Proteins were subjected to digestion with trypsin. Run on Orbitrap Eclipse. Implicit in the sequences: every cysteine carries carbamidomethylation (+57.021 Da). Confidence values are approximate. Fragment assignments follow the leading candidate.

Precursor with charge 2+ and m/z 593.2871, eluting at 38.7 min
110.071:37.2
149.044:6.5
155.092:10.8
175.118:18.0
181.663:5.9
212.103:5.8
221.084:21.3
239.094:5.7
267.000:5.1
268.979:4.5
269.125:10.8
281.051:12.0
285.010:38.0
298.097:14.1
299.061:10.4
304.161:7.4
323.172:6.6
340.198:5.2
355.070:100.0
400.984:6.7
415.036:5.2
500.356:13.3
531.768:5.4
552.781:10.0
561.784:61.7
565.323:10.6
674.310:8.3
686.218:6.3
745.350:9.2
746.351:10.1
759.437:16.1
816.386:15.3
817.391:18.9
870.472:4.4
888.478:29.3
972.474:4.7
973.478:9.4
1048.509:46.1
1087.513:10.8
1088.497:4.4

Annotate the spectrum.
175.118: y1 +R
500.356: y4 +IIV
759.437: y7 +SGD
888.478: y8 +E
1048.509: y9 +C
298.097: b2 +HC
686.218: b6
870.472: y8-H2O
110.071: imm(H)

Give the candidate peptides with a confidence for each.
HCESGDIIVR (99%)

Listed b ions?
b2 and b6.

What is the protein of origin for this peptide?
Diaminopimelate decarboxylase (lysA, P9WIU7), residues 374 to 383.

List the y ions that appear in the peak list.
y1, y4, y7, y8 and y9.